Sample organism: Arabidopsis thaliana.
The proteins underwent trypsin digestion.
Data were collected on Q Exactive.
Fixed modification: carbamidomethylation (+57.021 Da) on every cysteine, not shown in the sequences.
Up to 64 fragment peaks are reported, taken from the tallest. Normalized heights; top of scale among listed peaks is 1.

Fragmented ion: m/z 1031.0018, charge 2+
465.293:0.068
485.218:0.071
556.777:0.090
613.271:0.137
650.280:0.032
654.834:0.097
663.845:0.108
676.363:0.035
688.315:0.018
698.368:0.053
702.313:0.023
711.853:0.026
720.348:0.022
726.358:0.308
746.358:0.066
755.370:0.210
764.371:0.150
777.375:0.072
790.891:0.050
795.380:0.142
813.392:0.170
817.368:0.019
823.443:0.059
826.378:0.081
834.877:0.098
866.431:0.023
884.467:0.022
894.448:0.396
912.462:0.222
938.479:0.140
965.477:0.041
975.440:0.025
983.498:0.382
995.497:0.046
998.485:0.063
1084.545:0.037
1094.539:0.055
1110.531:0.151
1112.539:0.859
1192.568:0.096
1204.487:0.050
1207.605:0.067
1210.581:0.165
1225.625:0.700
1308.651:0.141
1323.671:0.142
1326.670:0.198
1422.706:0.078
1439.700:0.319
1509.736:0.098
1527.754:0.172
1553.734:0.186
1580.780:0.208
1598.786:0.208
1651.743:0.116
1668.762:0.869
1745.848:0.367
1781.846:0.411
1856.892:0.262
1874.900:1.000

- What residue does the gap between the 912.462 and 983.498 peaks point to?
  For a gap of 71.036, the match is alanine (A), with residue mass 71.037.

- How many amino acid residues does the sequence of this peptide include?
  Its length is 19 residues.

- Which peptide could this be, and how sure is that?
  AFHEQLSVAEITNSAFEPA
Reliability: 99%

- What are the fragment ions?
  {"485.218": "b4", "556.777": "b10^2", "613.271": "b5", "654.834": "b12-H2O^2", "663.845": "b12^2", "698.368": "a6", "711.853": "b13-H2O^2", "726.358": "b6", "755.370": "b14-H2O^2", "764.371": "b14^2", "790.891": "b15-H2O^2", "795.380": "b7-H2O", "813.392": "b7", "884.467": "a8", "894.448": "b8-H2O", "912.462": "b8", "965.477": "b9-H2O", "983.498": "b9", "995.497": "y18^2", "1084.545": "a10", "1094.539": "b10-H2O", "1112.539": "b10", "1207.605": "b11-H2O", "1225.625": "b11", "1308.651": "b12-H2O", "1326.670": "b12", "1422.706": "b13-H2O", "1509.736": "b14-H2O", "1527.754": "b14", "1580.780": "b15-H2O", "1598.786": "b15", "1745.848": "b16", "1856.892": "b17-H2O", "1874.900": "b17"}

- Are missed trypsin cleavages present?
  There are none.

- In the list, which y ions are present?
  y18.

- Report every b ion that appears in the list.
  b4, b5, b6, b7, b8, b9, b10, b11, b12, b14, b15, b16 and b17.

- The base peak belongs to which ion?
  m/z 1874.900 is labelled b17, which refers to the first 17 residues (AFHEQLSVAEITNSAFE), charge 1+.